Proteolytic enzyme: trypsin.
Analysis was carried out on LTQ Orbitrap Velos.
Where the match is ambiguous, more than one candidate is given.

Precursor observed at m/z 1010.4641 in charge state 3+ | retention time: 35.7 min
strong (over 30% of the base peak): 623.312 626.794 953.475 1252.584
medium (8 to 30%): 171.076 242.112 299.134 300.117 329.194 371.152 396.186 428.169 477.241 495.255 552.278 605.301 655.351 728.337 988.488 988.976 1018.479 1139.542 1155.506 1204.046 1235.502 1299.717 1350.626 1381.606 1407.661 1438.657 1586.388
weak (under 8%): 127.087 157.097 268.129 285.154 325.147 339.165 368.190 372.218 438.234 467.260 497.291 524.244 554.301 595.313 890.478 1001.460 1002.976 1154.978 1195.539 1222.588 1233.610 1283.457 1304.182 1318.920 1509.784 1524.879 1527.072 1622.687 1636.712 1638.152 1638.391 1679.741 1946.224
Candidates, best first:
  GPP(ox)GAVGAP(ox)GPQGFQGP(ox)AGEP(ox)GEP(ox)GQTGPAGPR (0.40)
  GP(ox)PGAVGAP(ox)GPQGFQGP(ox)AGEP(ox)GEP(ox)GQTGPAGPR (0.20)
  GPP(ox)GAVGAPGP(ox)QGFQGP(ox)AGEP(ox)GEP(ox)GQTGPAGPR (0.10)
The site of the modification is ambiguous.
Precursor neutral mass: 3028.370 Da
Peaks accounted for under the best match: y3 329.194 | y5 497.291 | y6 554.301 | y7 655.351 | y10 953.475 | y10^2 477.241 | y12 1139.542 | y13 1252.584 | y13^2 626.794 | y15 1438.657 | y18 1679.741 | y25^2 1204.046 | b3 268.129 | b4 325.147 | b5 396.186 | b6 495.255 | b7 552.278 | b8 623.312 | b12 1018.479 | b14 1222.588 | b15 1350.626 | b16 1407.661 | y25-17^2 1195.539 | b8-18 605.301 | b12-17 1001.460 | a2 127.087 | a5 368.190 | a6 467.260 | internal VG 157.097 | internal P(ox)G 171.076 | internal P(ox)GA 242.112 | internal GAVG 285.154 | internal QGP(ox) 299.134 | internal GEP(ox) 300.117 | internal PP(ox)GA 339.165 | internal P(ox)AGE 371.152 | internal PP(ox)GAV 438.234